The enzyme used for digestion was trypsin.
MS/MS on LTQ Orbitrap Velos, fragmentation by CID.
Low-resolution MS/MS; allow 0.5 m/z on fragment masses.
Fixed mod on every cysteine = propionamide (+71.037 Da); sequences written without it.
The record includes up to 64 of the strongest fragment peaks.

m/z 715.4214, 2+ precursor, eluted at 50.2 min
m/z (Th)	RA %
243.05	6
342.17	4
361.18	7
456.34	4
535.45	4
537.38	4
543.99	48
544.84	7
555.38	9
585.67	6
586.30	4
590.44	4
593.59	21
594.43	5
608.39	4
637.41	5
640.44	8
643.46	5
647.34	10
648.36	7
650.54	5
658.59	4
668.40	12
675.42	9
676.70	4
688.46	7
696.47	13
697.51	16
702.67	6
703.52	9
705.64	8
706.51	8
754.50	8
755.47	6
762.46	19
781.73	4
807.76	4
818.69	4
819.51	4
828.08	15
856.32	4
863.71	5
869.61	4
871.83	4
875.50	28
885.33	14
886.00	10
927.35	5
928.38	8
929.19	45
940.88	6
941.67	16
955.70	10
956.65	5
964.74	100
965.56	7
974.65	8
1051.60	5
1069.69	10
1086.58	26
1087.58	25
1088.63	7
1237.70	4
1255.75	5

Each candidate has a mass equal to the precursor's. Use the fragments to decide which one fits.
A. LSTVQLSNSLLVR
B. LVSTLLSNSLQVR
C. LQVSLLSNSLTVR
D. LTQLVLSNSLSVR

D: LTQLVLSNSLSVR. b and y ions that find a matching peak: 2 for A, 3 for B, 4 for C and 17 for D.

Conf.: high
Annotated peaks:
| m/z | ion |
|---|---|
| 361.18 | y3 |
| 675.42 | y6 |
| 762.46 | y7 |
| 875.50 | y8 |
| 974.65 | y9 |
| 608.39 | y11^2+ |
| 555.38 | b5 |
| 668.40 | b6 |
| 755.47 | b7 |
| 869.61 | b8 |
| 1069.69 | b10 |
| 1255.75 | b12 |
| 537.38 | b5-H2O |
| 650.54 | b6-H2O |
| 1051.60 | b10-H2O |
| 1237.70 | b12-H2O |
| 640.44 | a6 |
| 706.51 | prec-H2O^2+ |